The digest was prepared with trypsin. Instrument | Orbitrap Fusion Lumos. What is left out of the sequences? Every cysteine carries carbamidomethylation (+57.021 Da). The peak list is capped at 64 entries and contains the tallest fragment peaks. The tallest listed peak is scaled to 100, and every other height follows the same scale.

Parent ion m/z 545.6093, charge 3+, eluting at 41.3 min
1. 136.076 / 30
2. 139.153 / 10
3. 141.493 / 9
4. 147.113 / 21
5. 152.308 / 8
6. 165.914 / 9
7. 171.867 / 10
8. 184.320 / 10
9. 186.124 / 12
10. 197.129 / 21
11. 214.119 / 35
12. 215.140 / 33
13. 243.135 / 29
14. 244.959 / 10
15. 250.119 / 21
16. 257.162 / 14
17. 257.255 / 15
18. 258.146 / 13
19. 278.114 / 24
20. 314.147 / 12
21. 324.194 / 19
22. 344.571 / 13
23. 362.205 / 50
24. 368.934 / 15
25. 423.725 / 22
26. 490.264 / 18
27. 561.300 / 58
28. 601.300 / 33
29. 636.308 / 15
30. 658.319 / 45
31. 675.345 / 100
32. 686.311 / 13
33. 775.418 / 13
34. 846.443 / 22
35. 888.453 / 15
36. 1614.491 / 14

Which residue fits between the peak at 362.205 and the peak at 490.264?
The difference is 128.059, which corresponds to glutamine (Q), residue mass 128.059.

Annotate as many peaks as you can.
147.113: y1; 362.205: y3; 490.264: y4; 561.300: y5; 675.345: y6; 888.453: y8; 243.135: b2; 257.162: y2-H2O; 258.146: y2-NH3; 324.194: b3-H2O; 601.300: b5-H2O; 658.319: b6-H2O; 215.140: a2; 186.124: internal VN-CO; 214.119: internal VN; 250.119: internal NY-CO; 278.114: internal NY; 314.147: internal NAQ; 136.076: immonium Y

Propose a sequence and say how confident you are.
ELVNYGANVNAQSQK
Probability correct: 0.99
Could also be: n/a

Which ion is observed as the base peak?
m/z 675.345 represents y6, namely the last 6 residues (NAQSQK), charge 1+.

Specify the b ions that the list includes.
b2.

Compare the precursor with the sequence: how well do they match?
Theoretical m/z = 545.6093, thus error = 0.0 ppm.

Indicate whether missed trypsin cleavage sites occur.
Zero missed sites.